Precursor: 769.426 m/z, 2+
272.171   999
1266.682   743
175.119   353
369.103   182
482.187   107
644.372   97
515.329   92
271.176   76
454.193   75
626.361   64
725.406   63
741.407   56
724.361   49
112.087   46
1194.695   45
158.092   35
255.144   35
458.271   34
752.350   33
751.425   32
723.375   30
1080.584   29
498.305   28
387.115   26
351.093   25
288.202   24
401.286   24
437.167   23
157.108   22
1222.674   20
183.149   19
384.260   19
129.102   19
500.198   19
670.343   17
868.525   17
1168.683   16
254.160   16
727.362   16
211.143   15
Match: SLTRPLTVPWDPR
Match confidence: 0.90
Chemical formula: C70H112N20O19
Theoretical neutral mass: 1536.8413 Da
Matched intensity: 65%
Cleavages seen: 4 of 12
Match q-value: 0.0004
Observed mass: 1536.837 Da
Stretches of unproven order: S1-R4, P5-V8, P9-D11
Annotation: {"Imm-R-NH3": 112.087, "y1-H2O": 157.108, "y1-NH3": 158.092, "y1": 175.119, "int PL-CO": 183.149, "int PL": 211.143, "y2-H2O": 254.160, "y2-NH3": 255.144, "y2": 272.171, "b4": 458.271, "b8": 868.525, "y9": 1080.584, "b11": 1266.682}

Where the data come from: Proteolysis: trypsin. Source instrument: Orbitrap Exploris 480.